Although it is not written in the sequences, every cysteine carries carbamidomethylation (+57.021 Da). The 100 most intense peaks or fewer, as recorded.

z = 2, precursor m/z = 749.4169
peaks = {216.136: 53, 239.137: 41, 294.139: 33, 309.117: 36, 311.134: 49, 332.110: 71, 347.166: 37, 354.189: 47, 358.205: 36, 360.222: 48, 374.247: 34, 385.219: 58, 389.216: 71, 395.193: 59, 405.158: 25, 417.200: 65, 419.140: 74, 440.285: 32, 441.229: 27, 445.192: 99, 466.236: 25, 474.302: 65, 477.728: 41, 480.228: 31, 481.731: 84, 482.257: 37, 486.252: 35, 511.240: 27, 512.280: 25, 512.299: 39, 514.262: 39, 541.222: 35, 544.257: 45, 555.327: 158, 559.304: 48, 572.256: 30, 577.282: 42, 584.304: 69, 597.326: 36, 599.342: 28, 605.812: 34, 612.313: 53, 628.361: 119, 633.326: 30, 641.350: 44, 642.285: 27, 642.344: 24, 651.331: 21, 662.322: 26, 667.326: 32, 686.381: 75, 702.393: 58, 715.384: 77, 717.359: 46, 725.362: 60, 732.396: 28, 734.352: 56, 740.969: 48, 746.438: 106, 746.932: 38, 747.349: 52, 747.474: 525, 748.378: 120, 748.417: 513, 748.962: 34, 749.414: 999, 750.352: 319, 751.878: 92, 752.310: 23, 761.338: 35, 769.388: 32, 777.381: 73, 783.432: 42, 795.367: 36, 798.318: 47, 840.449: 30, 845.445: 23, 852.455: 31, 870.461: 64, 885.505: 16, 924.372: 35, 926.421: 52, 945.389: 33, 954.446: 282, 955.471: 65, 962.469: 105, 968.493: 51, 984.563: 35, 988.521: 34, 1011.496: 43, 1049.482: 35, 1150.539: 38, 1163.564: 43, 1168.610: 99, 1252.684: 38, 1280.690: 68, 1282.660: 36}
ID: IRDEVGLSPAELAK
Confidence: 0.90
Elemental formula: C65H112N18O22
Matched intensity: 23%
Observed mass: 1496.819 Da
Assignments:
parent 2+ 749.414
y6 628.361
b11 2+ 584.304
b12 1280.690
b8 870.461
b3 385.219
b7 783.432
b4 514.262
a12 1252.684
y7 2+ 358.205
y10 984.563
y12-H2O 2+ 605.812
b8-H2O 852.455
y9 885.505

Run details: Sample origin: Arabidopsis thaliana. For digestion, trypsin was used. What were the spectra measured on? maXis.